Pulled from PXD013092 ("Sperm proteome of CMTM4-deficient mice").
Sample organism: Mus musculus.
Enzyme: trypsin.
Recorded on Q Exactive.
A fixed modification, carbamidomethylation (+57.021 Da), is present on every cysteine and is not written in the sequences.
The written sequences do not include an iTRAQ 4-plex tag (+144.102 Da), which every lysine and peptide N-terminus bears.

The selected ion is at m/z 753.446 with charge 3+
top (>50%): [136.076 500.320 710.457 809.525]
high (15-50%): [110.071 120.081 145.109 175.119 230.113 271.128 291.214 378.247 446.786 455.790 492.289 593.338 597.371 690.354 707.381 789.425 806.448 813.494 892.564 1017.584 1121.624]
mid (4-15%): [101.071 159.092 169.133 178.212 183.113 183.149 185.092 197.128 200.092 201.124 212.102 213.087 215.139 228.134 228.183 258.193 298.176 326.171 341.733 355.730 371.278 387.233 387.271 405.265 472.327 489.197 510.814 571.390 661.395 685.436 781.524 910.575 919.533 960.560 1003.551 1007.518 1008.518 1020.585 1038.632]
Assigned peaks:
* 291.214 = y1 +K
* 378.247 = y2 +S
* 492.289 = y3 +N
* 593.338 = y4 +T
* 707.381 = y5 +N
* 806.448 = y6 +V
* 919.533 = y7 +L
* 1020.585 = y8 +T
* 1121.624 = y9 +T
* 258.193 = b1 +L
* 371.278 = b2 +L
* 500.320 = b3 +E
* 597.371 = b4 +P
* 710.457 = b5 +L
* 809.525 = b6 +V
* 910.575 = b7 +T
* 1038.632 = b8 +Q
* 690.354 = y5-NH3
* 789.425 = y6-NH3
* 1003.551 = y8-NH3
* 892.564 = b7-H2O
* 472.327 = a3
* 183.113 = internal-VT-H2O
* 197.128 = internal-TL-H2O
* 201.124 = internal-VT
* 212.102 = internal-TQ-H2O
* 215.139 = internal-TL
* 228.134 = internal-QV
* 230.113 = internal-TQ
* 101.071 = immonium Q
* 145.109 = tag ion
What it could be:
#1 LLEPLVTQVTTLVNTNSK, 80%
#2 LLEPLVTQVTTLVNTSNK, 20%
Different peptides fit this precursor.
Neutral mass: 2257.316 Da